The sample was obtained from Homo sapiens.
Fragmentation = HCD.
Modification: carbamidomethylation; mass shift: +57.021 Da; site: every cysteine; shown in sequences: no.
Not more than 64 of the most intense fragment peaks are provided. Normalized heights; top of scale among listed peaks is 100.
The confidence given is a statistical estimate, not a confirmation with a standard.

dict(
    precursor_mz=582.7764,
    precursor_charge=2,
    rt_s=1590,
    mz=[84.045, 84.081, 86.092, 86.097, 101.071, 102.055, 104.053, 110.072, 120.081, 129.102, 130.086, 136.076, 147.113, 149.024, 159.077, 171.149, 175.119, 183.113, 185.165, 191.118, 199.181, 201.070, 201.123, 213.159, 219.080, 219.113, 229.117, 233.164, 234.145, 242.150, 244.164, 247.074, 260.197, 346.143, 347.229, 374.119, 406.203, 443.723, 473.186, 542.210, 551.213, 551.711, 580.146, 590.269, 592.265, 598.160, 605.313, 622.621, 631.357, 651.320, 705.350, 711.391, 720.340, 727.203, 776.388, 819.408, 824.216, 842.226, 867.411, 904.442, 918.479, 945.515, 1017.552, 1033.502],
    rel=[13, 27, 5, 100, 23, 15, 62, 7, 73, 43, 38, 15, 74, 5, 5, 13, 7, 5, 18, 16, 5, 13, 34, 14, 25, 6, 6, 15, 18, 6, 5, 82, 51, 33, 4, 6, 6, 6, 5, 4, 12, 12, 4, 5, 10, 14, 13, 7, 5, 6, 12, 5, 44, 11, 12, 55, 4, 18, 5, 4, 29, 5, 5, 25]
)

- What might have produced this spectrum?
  {"MDVVDEELSK": "99%"}

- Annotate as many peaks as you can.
  y1+ at 147.113 | y2+ at 234.145 | y3+ at 347.229 | y5+ at 605.313 | y6+ at 720.340 | y7+ at 819.408 | y8+ at 918.479 | y9+ at 1033.502 | b2+ at 247.074 | b3+ at 346.143 | y1-H2O+ at 129.102 | y1-NH3+ at 130.086 | a2+ at 219.080 | int(LS-H2O) at 183.113 | int(LS) at 201.123 | int(DEE) at 374.119 | int(VDEE) at 473.186 | E-H2O immonium at 84.045 | K-NH3 immonium at 84.081 | L/I immonium at 86.097 | E immonium at 102.055 | M immonium at 104.053

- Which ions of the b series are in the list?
  b2 and b3.

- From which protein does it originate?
  Lon protease homolog, mitochondrial (LONP1, P36776), residues 435 to 444.